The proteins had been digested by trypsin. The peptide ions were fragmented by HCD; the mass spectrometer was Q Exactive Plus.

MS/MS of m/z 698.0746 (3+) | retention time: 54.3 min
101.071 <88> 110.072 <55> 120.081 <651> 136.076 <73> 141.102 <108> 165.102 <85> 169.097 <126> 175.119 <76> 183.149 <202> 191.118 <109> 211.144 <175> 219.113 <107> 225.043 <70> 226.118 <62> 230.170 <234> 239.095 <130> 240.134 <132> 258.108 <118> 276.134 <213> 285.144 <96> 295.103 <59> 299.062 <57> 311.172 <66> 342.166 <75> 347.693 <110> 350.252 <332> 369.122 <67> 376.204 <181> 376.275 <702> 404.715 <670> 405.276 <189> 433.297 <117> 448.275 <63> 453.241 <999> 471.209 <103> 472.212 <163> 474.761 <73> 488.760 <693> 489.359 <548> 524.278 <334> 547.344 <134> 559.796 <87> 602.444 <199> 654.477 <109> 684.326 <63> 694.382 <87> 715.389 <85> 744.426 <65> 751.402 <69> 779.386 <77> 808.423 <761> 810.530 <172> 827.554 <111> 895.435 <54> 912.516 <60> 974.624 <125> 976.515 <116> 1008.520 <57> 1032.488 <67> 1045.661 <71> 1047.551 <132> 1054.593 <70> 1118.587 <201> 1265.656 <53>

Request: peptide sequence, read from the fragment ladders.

The precursor is at m/z 698.0746, its charge is 3+, and its neutral mass is 2091.202 Da.

y ladder (C-terminus first), start = water + proton (19.018):
y1 376.275: +357.257 = K(+229.16)
y2 489.359: +113.084 = L/I
y3 602.444: +113.085 = L/I
y5 827.554: +225.110 = possibly P + Q
y6 974.624: +147.070 = F
y7 1045.661: +71.037 = A
Beyond the last y ion, up to the whole peptide (MH+): 1046.55 = unidentified residues

b series from the N-terminal end, starting value H+ (1.007):
b2 448.275: +447.268 = possibly A + F, after taking off the terminal +229.16
b3 547.344: +99.069 = V
b4 694.382: +147.038 = M(+15.99)
b5 751.402: +57.020 = G
b6 808.423: +57.021 = G
b8 976.515: +168.092 = possibly A + P
b9 1047.551: +71.036 = A
b10 1118.587: +71.036 = A
b11 1265.656: +147.069 = F

Sequence with mass gaps: (447.268 Da)VM(+15.99)GG(168.092 Da)AAF(225.110 Da)LLK(+229.16). Read L as L or I.

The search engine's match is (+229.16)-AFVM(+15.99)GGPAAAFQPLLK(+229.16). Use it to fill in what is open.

Gap 447.268 -> (+229.16)-AF (447.268)
Gap 168.092 -> PA (168.090)
Gap 225.110 -> QP (225.111)
The whole peptide comes to 2091.196 Da, against 2091.202 measured.

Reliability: 99%
Peak annotations:
376.275  y1
489.359  y2
602.444  y3
350.252  y4^2
827.554  y5
974.624  y6
1045.661  y7
448.275  b2
547.344  b3
694.382  b4
751.402  b5
808.423  b6
976.515  b8
1047.551  b9
1118.587  b10
1265.656  b11
810.530  y5-NH3
744.426  b6-CH4SO
912.516  b8-CH4SO
1054.593  b10-CH4SO
226.118  internal GPA
240.134  internal PAA
311.172  internal PAAA
101.071  immonium Q
120.081  immonium F
230.170  whole tag